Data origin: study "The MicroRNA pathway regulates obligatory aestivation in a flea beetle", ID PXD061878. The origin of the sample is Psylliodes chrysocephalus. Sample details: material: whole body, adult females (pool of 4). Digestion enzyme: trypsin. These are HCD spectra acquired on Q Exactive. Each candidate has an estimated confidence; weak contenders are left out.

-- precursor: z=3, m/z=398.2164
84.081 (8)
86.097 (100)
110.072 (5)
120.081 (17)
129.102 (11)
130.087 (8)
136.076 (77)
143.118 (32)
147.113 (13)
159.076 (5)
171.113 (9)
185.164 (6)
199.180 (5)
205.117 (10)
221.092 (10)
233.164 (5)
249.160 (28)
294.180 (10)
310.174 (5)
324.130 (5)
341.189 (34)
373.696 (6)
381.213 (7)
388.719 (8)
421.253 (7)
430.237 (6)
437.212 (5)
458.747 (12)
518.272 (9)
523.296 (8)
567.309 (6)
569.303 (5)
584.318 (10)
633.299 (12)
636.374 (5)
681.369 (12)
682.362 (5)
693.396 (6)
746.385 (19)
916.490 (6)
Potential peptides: {"LYGLLDHAYK": 0.99}
PTMs: none
Elemental formula: C57H85N13O15
Theoretical neutral mass: 1191.6288 Da
Mass error: -1.2 ppm
Explained intensity: 71%
Protein match: Glucosidase II subunit alpha (PSYICH_LOCUS11686, A0A9P0D693)
Residues: 198-207
Measured neutral mass: 1191.627 Da
Residues whose order the peaks leave open: L1-Y2
Matched peaks:
84.081 (8) "immonium K-NH3"
86.097 (100) "immonium L/I"
110.072 (5) "immonium H"
120.081 (17) "unknown"
129.102 (11) "y1-H2O"
130.087 (8) "y1-NH3"
136.076 (77) "immonium Y"
143.118 (32) "internal-GL-CO"
147.113 (13) "y1"
159.076 (5) "unknown"
171.113 (9) "internal-GL"
185.164 (6) "unknown"
199.180 (5) "unknown"
205.117 (10) "unknown"
221.092 (10) "internal-YG"
233.164 (5) "unknown"
249.160 (28) "a2"
294.180 (10) "unknown"
310.174 (5) "y2"
324.130 (5) "internal-DHA"
341.189 (34) "unknown"
373.696 (6) "y6++"
381.213 (7) "y3"
388.719 (8) "unknown"
421.253 (7) "unknown"
430.237 (6) "y7++"
437.212 (5) "internal-LDHA"
458.747 (12) "y8++"
518.272 (9) "y4"
523.296 (8) "unknown"
567.309 (6) "unknown"
569.303 (5) "unknown"
584.318 (10) "unknown"
633.299 (12) "y5"
636.374 (5) "unknown"
681.369 (12) "unknown"
682.362 (5) "unknown"
693.396 (6) "unknown"
746.385 (19) "y6"
916.490 (6) "y8"